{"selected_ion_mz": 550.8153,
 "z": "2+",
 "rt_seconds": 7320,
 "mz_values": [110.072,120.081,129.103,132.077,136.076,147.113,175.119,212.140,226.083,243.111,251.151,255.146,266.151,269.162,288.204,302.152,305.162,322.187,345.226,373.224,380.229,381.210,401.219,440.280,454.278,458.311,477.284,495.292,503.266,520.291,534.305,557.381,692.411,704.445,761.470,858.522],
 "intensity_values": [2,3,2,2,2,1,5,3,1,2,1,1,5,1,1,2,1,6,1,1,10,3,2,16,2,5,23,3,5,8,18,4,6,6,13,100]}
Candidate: NQPGFVLLGR
Match confidence: 0.99
Elemental formula: C50H81N15O13 | Mass error: +2.0 ppm | Matched intensity: 54% | Backbone bonds with an ion: 7 of 9 | Organism: Toxoplasma gondii | Measured neutral mass: 1099.616 Da
Peak assignments: {"175.12": "y1", "345.23": "y3", "458.31": "y4", "557.38": "y5", "704.45": "y6", "761.47": "y7", "858.52": "y8", "243.11": "b2", "226.08": "b2-NH3", "302.15": "int PGF", "401.22": "int PGFV", "120.08": "immonium F"}

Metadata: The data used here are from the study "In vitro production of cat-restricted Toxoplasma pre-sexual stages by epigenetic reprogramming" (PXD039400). Species listed for the study: Homo sapiens and Toxoplasma gondii RH. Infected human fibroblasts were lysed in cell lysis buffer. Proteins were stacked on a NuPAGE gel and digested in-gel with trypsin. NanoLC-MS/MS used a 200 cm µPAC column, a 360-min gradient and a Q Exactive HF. Sample details: strain: RH AP2XII-1 mAID / AP2XI-2 mAID; material: infected human foreskin fibroblast cells; genotype: AP2XII-1 and AP2XI-2 conditional double knockdown (auxin-inducible degron); treatment: indole-3-acetic acid (AP2 depletion); time: 48 h; medium: DMEM with 10% fetal bovine serum. Proteins were cut into peptides with trypsin. Analysis was carried out on Q Exactive HF.